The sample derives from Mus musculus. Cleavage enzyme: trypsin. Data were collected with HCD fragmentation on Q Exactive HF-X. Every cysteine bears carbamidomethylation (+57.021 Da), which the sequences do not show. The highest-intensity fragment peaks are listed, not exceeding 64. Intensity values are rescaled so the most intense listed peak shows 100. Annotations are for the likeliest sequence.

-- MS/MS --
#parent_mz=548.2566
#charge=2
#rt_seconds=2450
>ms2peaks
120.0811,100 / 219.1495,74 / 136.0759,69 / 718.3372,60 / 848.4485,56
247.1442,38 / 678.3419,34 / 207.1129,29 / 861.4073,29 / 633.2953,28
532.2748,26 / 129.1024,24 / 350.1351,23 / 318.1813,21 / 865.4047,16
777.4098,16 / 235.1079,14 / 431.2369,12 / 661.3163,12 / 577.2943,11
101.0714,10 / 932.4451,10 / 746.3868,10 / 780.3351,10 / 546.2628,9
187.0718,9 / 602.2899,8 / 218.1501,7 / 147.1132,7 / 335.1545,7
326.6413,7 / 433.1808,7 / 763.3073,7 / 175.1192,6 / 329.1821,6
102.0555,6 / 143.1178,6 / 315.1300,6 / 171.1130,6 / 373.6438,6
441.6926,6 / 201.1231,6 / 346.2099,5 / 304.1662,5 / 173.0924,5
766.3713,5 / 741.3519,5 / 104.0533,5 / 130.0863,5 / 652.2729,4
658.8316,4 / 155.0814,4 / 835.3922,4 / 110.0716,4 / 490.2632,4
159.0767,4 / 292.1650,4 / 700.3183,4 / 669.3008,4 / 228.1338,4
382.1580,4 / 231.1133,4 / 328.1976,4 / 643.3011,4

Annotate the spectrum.
y1 (175.1192), y4 (431.2369), y5 (546.2628), y6 (633.2953), y7 (746.3868), y8 (861.4073), y9 (932.4451), b2 (235.1079), b3 (350.1351), a2 (207.1129), imm. Y (136.0759)

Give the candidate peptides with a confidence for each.
1. YADLSDAANR [99%]
Probable second peptide in the scan: FVAVTSSNAAK (2+, m/z 547.80): y1 (147.1132), y2 (218.1501), b2 (247.1442), b3 (318.1813), y5 (490.2632), y6 (577.2943), y7 (678.3419), y8 (777.4098), y9 (848.4485)